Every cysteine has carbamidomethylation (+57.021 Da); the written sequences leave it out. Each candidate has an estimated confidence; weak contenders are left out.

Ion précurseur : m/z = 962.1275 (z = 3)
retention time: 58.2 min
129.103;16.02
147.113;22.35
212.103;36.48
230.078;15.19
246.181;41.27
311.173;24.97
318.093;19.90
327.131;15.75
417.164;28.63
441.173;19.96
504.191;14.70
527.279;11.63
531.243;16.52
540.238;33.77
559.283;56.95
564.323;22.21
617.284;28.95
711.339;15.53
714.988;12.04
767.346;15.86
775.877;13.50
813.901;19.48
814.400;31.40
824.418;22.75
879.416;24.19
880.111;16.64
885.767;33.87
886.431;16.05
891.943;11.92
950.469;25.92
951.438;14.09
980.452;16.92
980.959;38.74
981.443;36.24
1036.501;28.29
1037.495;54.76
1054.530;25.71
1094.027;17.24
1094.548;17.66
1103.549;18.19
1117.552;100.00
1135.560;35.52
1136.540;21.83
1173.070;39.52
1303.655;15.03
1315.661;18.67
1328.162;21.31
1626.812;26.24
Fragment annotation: 129.10 is y1-H2O, 147.11 is y1, 230.08 is b2, 246.18 is y2, 311.17 is int PNV, 327.13 is b3, 441.17 is b4, 540.24 is b5, 813.90 is y15^2, 814.40 is y15^2+i, 885.77 is y25^3, 980.96 is y18^2, 1037.50 is y19^2, 1094.03 is y20^2, 1135.56 is y21-H2O^2, 1173.07 is y22^2, 1315.66 is y12, 1328.16 is y25^2, 1626.81 is y15
Rank 1: NDPNVGTIICSSPDVCSGIHATN[Deamidated]IDVK [0.70]

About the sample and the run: Organisms in this study: Lathyrus oleraceus and Aspergillus oryzae RIB40. The study asks how spore inoculum size affects solid-state fermentation of whole yellow pea by Aspergillus oryzae, grown for 7 days. Aqueous extracts of colonized peas from different inoculum sizes were compared by secretome proteomics, alongside enzyme assays, colonization, biomass loss and sporulation. Conditions of this sample: material: aqueous extract of colonized pea; time: 7 days; medium: whole yellow pea (solid-state fermentation). Protease used: trypsin. These spectra were measured on Orbitrap Exploris 480.